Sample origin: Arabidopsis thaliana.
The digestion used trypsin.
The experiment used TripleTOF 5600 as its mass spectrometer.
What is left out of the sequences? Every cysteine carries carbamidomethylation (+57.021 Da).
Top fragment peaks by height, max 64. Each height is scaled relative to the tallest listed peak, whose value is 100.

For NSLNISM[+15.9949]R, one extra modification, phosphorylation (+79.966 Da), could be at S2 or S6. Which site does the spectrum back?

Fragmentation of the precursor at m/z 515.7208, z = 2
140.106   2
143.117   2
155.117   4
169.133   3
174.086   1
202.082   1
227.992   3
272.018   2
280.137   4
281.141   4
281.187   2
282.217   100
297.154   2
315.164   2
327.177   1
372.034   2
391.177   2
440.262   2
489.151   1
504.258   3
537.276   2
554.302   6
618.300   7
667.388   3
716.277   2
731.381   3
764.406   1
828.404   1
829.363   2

NSLNIS[+79.9663]M[+15.9949]R, with S6 as the site. Take b3 at 315.164, y5 at 716.277 and y6 at 829.363: this evidence fits S6 and not S2.

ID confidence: 99%
Fragment annotation:
ion	m/z
y5-H3PO4	618.300
y6-H3PO4	731.381
y4-H3PO4	504.258
y6	829.363
y5	716.277
y3-H3PO4	391.177
b3-H2O	297.154
b3	315.164
a2	174.086
b2	202.082
y3	489.151